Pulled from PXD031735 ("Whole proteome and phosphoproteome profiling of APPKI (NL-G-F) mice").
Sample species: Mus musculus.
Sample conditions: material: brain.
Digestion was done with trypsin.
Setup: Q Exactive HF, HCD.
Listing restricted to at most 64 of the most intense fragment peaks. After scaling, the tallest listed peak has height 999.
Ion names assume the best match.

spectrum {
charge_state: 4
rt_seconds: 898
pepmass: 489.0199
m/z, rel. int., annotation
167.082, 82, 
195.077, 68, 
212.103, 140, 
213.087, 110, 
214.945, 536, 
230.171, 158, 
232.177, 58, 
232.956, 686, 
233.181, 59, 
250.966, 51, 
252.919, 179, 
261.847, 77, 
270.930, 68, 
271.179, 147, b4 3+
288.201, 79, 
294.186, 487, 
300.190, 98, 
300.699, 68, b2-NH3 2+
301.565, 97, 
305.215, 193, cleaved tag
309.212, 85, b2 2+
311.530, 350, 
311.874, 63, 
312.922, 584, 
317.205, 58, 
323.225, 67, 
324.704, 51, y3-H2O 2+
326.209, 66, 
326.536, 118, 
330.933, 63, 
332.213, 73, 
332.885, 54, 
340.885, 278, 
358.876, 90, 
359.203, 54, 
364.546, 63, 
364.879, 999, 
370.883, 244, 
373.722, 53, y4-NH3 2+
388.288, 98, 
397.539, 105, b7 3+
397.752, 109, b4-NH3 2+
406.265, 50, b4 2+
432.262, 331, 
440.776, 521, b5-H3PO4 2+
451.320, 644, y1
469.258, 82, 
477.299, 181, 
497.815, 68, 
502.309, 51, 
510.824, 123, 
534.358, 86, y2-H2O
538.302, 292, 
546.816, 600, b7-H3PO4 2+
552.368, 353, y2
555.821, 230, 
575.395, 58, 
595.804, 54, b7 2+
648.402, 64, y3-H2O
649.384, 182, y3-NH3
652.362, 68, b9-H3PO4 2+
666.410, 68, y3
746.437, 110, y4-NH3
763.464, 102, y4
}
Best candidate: [TMTpro]-RRPPS[Phospho]PDPNTK[TMTpro] - 99%
Backbone bonds with an ion: 6 of 10 | Protein match: Spectrin beta chain, non-erythrocytic 1 (Sptbn1, Q62261) | Taxon: Mus musculus | Measured neutral mass: 1952.050 Da